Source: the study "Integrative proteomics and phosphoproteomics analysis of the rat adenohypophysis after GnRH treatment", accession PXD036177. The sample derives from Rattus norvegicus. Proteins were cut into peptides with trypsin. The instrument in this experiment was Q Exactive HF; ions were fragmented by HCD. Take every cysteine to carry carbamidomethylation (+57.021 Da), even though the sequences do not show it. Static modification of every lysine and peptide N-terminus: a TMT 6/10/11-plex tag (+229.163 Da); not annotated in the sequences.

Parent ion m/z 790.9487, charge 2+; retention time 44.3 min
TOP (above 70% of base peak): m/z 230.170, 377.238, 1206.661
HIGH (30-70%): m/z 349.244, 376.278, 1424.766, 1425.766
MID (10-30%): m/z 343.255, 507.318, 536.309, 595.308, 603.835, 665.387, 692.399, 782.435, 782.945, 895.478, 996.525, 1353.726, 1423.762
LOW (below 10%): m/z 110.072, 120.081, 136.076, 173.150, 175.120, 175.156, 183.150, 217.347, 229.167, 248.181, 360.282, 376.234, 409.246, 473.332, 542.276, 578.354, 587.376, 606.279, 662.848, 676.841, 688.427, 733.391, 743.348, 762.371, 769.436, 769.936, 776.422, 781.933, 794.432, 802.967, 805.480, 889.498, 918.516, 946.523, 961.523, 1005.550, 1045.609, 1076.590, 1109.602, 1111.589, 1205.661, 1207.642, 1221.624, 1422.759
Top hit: LW[Dioxidation]NTLGVCK
Conf.: 40%
Other possibilities: none of these (60%)
Measured neutral mass: 1579.883 Da
Ion assignments: 230.170 [cleaved tag] | 343.255 [b1+] | 376.278 [y1+] | 536.309 [y2+] | 692.399 [y4+] | 776.422 [b4+] | 781.933 [precursor-H2O++] | 782.435 [precursor-NH3++] | 805.480 [y5+] | 889.498 [b5+] | 946.523 [b6+] | 1221.624 [y8-NH3+]